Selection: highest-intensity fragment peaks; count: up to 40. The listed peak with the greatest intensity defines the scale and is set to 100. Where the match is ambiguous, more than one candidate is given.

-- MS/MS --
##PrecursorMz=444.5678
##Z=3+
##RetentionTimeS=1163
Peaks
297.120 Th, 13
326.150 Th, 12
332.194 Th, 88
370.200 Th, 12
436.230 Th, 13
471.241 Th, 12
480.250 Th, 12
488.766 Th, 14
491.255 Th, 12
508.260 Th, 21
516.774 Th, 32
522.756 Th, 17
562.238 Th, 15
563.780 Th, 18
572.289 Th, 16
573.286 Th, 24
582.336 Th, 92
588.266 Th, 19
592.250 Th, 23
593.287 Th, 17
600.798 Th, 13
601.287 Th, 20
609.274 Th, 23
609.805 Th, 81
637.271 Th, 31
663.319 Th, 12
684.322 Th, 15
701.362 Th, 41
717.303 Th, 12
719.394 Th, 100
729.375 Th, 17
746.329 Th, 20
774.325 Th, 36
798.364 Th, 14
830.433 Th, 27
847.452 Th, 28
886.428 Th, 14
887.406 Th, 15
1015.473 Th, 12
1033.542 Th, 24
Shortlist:
1) IGEGQQHHLGGAK [0.99]
Modified residues: none
Elemental formula: C56H90N20O18
Calculated mass: 1330.6742 Da
Precursor mass error: +5.5 ppm
Share of listed intensity explained: 53%
Bond coverage: 8 of 12
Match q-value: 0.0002
Protein: Fibrinogen gamma chain (FGG, P02679)
Observed mass: 1330.682 Da
Order taken from the database: G2-E3, G4-Q5, G10-A12
Matched peaks: 332.194 = y4, 508.260 = y10-NH3++, 516.774 = y10++, 572.289 = y11-H2O++, 582.336 = y6, 593.287 = b12++, 600.798 = y12-H2O++, 601.287 = y12-NH3++, 609.805 = y12++, 719.394 = y7, 830.433 = y8-NH3, 847.452 = y8, 887.406 = b8

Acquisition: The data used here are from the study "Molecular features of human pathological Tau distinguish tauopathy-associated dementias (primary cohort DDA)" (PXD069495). The biological material was derived from Homo sapiens. Conditions of this sample: material: cerebral cortex; clinical group: Alzheimer disease; extract: sarkosyl-insoluble fraction. Proteins were subjected to digestion with trypsin. Run on timsTOF Pro.